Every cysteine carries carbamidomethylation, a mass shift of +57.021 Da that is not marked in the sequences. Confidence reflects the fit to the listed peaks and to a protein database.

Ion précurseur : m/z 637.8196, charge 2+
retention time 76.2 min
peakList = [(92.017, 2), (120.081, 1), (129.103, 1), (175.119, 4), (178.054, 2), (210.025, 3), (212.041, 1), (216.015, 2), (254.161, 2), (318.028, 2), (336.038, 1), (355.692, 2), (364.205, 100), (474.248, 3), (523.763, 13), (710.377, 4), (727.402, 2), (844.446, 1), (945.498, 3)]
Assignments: 175.119 [y1], 474.248 [y4], 727.402 [y6], 364.205 [y6++], 523.763 [y9++], 710.377 [y6-NH3], 355.692 [y6-NH3++], 254.161 [internal-PR], 120.081 [immonium F]
Peptide: IDGFDPRPMAR
Confidence in the match: fairly high
Other contenders: none found
Calculated mass: 1273.6237 Da | Precursor error: +0.7 ppm | Share of listed intensity explained: 87% | Bond coverage: 4 of 10 | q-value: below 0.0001 | Organism: Pseudomonas aeruginosa | Observed mass: 1273.625 Da | Order not shown by the fragments: I1-D2, G3-D5, P6-R7, P8-A10

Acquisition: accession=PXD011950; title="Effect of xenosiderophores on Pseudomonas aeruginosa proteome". Sampled organism(s): Pseudomonas aeruginosa PAO1. Experimental condition: strain: PAO1; material: cell lysate; medium: iron-starvation medium. Proteolytic enzyme: trypsin. The instrument used was Q Exactive.